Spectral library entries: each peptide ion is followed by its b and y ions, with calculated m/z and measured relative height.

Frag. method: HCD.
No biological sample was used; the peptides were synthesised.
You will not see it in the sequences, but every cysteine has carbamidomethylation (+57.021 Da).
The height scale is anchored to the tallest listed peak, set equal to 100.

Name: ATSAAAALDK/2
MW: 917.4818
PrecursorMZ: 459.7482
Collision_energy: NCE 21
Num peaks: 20
147.113 2 y1
173.092 42 b2
260.124 2 b3
262.140 4 y2
294.671 1 y6(2+)
331.161 4 b4
373.706 11 y8(2+)
375.224 3 y3
402.198 3 b5
424.230 10 y9(2+)
446.261 8 y4
473.235 2 b6
517.298 17 y5
544.273 1 b7
588.335 36 y6
657.357 1 b8
659.372 20 y7
746.404 100 y8
772.384 1 b9
847.452 4 y9

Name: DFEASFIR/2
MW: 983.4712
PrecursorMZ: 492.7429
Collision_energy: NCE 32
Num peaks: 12
175.119 17 y1
261.655 2 y4(2+)
263.103 44 b2
288.203 10 y2
297.174 1 y5(2+)
392.145 12 b3
435.271 12 y3
463.182 2 b4
522.303 43 y4
550.214 1 b5
593.341 90 y5
722.383 100 y6

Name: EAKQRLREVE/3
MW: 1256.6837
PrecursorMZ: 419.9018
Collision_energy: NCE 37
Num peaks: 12
148.060 77 y1
247.129 5 y2
401.233 18 y6(2+)
441.767 22 b7(2+)
465.262 80 y7(2+)
506.288 9 b8(2+)
529.309 100 y8(2+)
532.273 12 y4
555.823 13 b9(2+)
564.828 53 y9(2+)
645.357 19 y5
726.426 9 b6

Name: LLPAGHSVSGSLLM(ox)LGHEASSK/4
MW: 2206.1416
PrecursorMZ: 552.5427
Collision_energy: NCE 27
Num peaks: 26
147.113 1 y1
227.175 11 b2
234.145 1 y2
392.214 1 y4
414.714 1 y8(2+)
488.232 2 y9(2+)
503.769 1 b11(2+)
521.257 1 y5
540.275 1 y16(3+)
544.774 2 y10(2+)
585.961 1 y17(3+)
601.316 1 y11(2+)
604.969 4 y18(3+)
628.648 4 y19(3+)
644.832 1 y12(2+)
658.315 1 y6
660.998 100 y20(3+)
673.343 2 y13(2+)
698.693 1 y21(3+)
715.337 4 y7
716.859 10 y14(2+)
766.393 2 y15(2+)
809.909 3 y16(2+)
828.421 2 y8
906.949 1 y18(2+)
975.456 2 y9

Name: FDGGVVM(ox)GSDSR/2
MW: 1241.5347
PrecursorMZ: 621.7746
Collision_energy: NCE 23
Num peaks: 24
175.119 2 y1
262.151 34 y2
263.103 30 b2
320.124 10 b3
334.637 1 y6(2+)
377.146 18 b4
384.171 13 y7(2+)
433.705 4 y8(2+)
462.216 3 y9(2+)
464.210 6 y4
476.214 48 b5
490.727 52 y10(2+)
521.231 53 y5
548.240 11 y11(2+)
575.282 19 b6
668.267 72 y6
722.318 11 b7
767.335 100 y7
779.339 2 b8
866.404 11 y8
923.425 7 y9
980.447 25 y10
1068.430 1 b11
1095.474 7 y11

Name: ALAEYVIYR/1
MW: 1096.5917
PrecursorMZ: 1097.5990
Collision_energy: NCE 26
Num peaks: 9
175.119 45 y1
338.182 9 y2
385.208 8 b4
451.266 7 y3
548.271 26 b5
647.340 75 b6
713.398 100 y5
760.424 36 b7
923.487 7 b8

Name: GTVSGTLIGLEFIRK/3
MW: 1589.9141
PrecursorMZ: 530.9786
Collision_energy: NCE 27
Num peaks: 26
147.113 1 y1
159.076 11 b2
258.145 2 b3
282.187 1 y4(2+)
303.214 2 y2
345.177 4 b4
346.708 1 y5(2+)
402.198 1 b5
403.250 1 y6(2+)
416.298 1 y3
431.761 2 y7(2+)
488.303 4 y8(2+)
544.845 4 y9(2+)
563.366 3 y4
595.369 5 y10(2+)
623.880 35 y11(2+)
667.396 100 y12(2+)
692.409 6 y5
716.930 45 y13(2+)
767.454 1 y14(2+)
805.493 2 y6
862.515 19 y7
975.599 6 y8
1088.683 1 y9
1189.730 1 y10
1246.752 1 y11

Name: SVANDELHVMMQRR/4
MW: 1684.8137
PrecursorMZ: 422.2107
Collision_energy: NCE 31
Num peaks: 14
175.119 74 y1
187.108 28 b2
258.145 10 b3
319.834 18 y7(3+)
361.183 12 y5(2+)
410.718 32 y6(2+)
479.247 78 y7(2+)
535.789 74 y8(2+)
590.319 4 y4
600.310 66 y9(2+)
657.824 100 y10(2+)
714.845 54 y11(2+)
750.364 5 y12(2+)
820.428 6 y6

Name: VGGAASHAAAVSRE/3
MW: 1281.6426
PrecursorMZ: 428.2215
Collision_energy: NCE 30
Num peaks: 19
148.060 11 y1
157.097 13 b2
214.119 4 b3
304.162 2 y2
391.194 6 y3
420.720 31 y8(2+)
464.236 15 y9(2+)
490.262 7 y4
499.754 14 y10(2+)
535.273 5 y11(2+)
561.299 15 y5
563.784 23 y12(2+)
568.302 3 b13(2+)
592.294 100 y13(2+)
632.336 35 y6
703.373 47 y7
793.395 2 b10
840.432 18 y8
927.464 9 y9

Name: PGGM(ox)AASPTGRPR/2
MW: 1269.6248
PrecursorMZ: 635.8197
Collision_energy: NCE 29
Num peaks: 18
155.081 35 b2
175.119 53 y1
212.103 39 b3
272.172 100 y2
342.201 9 y6(2+)
359.138 44 b4
430.175 32 b5
456.754 29 y9(2+)
501.213 35 b6
558.783 38 y11(2+)
587.293 42 y12(2+)
588.245 25 b7
683.395 79 y6
770.427 61 y7
841.464 34 y8
912.501 14 y9
999.468 24 b11
1096.520 12 b12

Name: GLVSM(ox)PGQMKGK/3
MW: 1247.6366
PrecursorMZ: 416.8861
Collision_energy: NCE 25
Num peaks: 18
147.113 6 y1
171.113 39 b2
204.134 6 y2
232.138 2 y4(2+)
270.181 5 b3
332.229 3 y3
373.205 23 y7(2+)
446.723 26 y8(2+)
463.270 5 y4
490.239 64 y9(2+)
504.249 1 b5
539.773 100 y10(2+)
591.328 2 y5
596.315 1 y11(2+)
648.350 6 y6
745.403 96 y7
892.438 2 y8
979.470 2 y9

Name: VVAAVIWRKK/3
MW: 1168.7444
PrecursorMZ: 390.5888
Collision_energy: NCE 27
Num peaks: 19
147.113 4 y1
199.144 12 b2
270.181 1 b3
275.208 1 y2
309.198 1 y4(2+)
341.218 2 b4
365.740 6 y5(2+)
415.274 15 y6(2+)
431.309 3 y3
440.287 1 b5
450.793 15 y7(2+)
486.311 100 y8(2+)
512.327 1 b9(2+)
535.845 32 y9(2+)
617.388 19 y4
730.472 19 y5
829.541 6 y6
900.578 3 y7
971.615 1 y8

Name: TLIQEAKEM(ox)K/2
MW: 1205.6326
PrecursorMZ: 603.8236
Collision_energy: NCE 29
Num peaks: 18
147.113 12 y1
215.139 100 b2
294.148 14 y2
328.223 13 b3
423.191 7 y3
440.216 17 y7(2+)
456.282 2 b4
496.758 85 y8(2+)
551.286 10 y4
553.300 13 y9(2+)
585.324 6 b5
622.323 22 y5
656.361 2 b6
751.365 36 y6
879.424 49 y7
913.499 9 b8
992.508 53 y8
1060.534 2 b9

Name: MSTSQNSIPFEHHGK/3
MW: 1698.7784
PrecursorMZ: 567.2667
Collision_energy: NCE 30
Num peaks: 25
147.113 2 y1
204.134 4 y2
219.080 9 b2
320.127 1 b3
341.193 9 y3
407.159 1 b4
426.212 34 y7(2+)
478.252 8 y4
482.754 2 y8(2+)
526.270 1 y9(2+)
535.218 3 b5
583.291 3 y10(2+)
607.295 6 y5
647.320 2 y11(2+)
649.261 5 b6
690.836 8 y12(2+)
736.293 6 b7
741.360 10 y13(2+)
754.363 7 y6
784.876 15 y14(2+)
851.416 100 y7
964.500 4 y8
1051.532 4 y9
1165.575 4 y10
1380.666 1 y12